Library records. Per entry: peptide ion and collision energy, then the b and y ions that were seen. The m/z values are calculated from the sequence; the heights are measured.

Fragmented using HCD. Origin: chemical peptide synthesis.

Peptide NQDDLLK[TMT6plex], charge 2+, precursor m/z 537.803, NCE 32
> [243.109]=35.0 [b2]
> [358.136]=9.0 [b3]
> [376.276]=100.0 [y1]
> [473.163]=15.0 [b4]
> [480.782]=1.0 [y6++]
> [489.360]=92.0 [y2]
> [586.247]=6.0 [b5]
> [602.444]=34.0 [y3]
> [699.331]=1.0 [b6]
> [717.471]=32.0 [y4]
> [832.498]=65.0 [y5]

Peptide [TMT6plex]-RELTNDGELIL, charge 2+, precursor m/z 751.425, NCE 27
> [245.186]=10.0 [y2]
> [386.271]=1.0 [b1]
> [422.248]=1.0 [b5++]
> [479.761]=51.0 [b6++]
> [508.272]=1.0 [b7++]
> [515.314]=2.0 [b2]
> [544.334]=1.0 [y5]
> [572.793]=34.0 [b8++]
> [628.398]=1.0 [b3]
> [629.335]=90.0 [b9++]
> [685.878]=100.0 [b10++]
> [958.516]=4.0 [b6]
> [1144.580]=6.0 [b8]
> [1257.664]=8.0 [b9]

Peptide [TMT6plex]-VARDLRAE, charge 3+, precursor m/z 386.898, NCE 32
> [148.060]=22.0 [y1]
> [219.098]=13.0 [y2]
> [278.692]=19.0 [b3++]
> [329.239]=45.0 [b1]
> [336.206]=69.0 [b4++]
> [375.199]=25.0 [y3]
> [392.748]=23.0 [b5++]
> [400.276]=36.0 [b2]
> [415.728]=22.0 [y7++]
> [488.283]=100.0 [y4]
> [603.310]=51.0 [y5]
> [784.488]=4.0 [b5]

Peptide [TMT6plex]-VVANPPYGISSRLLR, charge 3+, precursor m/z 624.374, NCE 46
> [175.119]=100.0 [y1]
> [288.203]=5.0 [y2]
> [322.714]=1.0 [y5++]
> [329.239]=87.0 [b1]
> [401.287]=8.0 [y3]
> [428.307]=78.0 [b2]
> [451.283]=2.0 [y8++]
> [499.344]=70.0 [b3]
> [532.814]=2.0 [y9++]
> [581.341]=11.0 [y10++]
> [613.387]=74.0 [b4]
> [629.867]=12.0 [y11++]
> [710.440]=1.0 [b5]
> [722.407]=1.0 [y13++]
> [731.452]=2.0 [y6]
> [735.917]=1.0 [b12++]
> [901.558]=2.0 [y8]
> [970.556]=1.0 [b7]
> [1064.621]=2.0 [y9]
> [1161.674]=3.0 [y10]
> [1258.727]=1.0 [y11]

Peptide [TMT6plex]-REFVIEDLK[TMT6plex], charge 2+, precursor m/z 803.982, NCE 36
> [376.276]=55.0 [y1]
> [386.271]=15.0 [b1]
> [489.360]=95.0 [y2]
> [515.314]=5.0 [b2]
> [559.806]=10.0 [b7++]
> [604.387]=15.0 [y3]
> [662.382]=5.0 [b3]
> [733.429]=10.0 [y4]
> [761.451]=5.0 [b4]
> [846.513]=15.0 [y5]
> [874.535]=5.0 [b5]
> [945.582]=5.0 [y6]
> [1003.577]=15.0 [b6]
> [1092.650]=10.0 [y7]
> [1118.604]=100.0 [b7]
> [1221.693]=15.0 [y8]
> [1231.688]=5.0 [b8]

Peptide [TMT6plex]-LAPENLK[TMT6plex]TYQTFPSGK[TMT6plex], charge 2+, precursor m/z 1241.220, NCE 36
> [343.254]=47.0 [b1]
> [376.276]=15.0 [y1]
> [414.291]=56.0 [b2]
> [433.297]=15.0 [y2]
> [511.344]=2.0 [b3]
> [520.329]=5.0 [y3]
> [617.382]=100.0 [y4]
> [640.387]=11.0 [b4]
> [663.413]=4.0 [b8++]
> [744.945]=4.0 [b9++]
> [754.430]=16.0 [b5]
> [764.450]=26.0 [y5]
> [807.966]=4.0 [y10++]
> [808.974]=10.0 [b10++]
> [859.498]=13.0 [b11++]
> [864.508]=7.0 [y11++]
> [865.498]=21.0 [y6]
> [867.514]=11.0 [b6]
> [921.530]=9.0 [y12++]
> [933.032]=10.0 [b12++]
> [981.559]=1.0 [b13++]
> [993.557]=12.0 [y7]
> [1025.075]=3.0 [b14++]
> [1034.578]=34.0 [y14++]
> [1070.096]=23.0 [y15++]
> [1156.620]=13.0 [y8]
> [1224.772]=18.0 [b7]
> [1257.668]=16.0 [y9]
> [1325.819]=10.0 [b8]
> [1488.883]=7.0 [b9]
> [1614.926]=5.0 [y10]
> [1616.941]=8.0 [b10]
> [1717.989]=5.0 [b11]
> [1728.010]=2.0 [y11]
> [1842.053]=2.0 [y12]
> [1865.057]=4.0 [b12]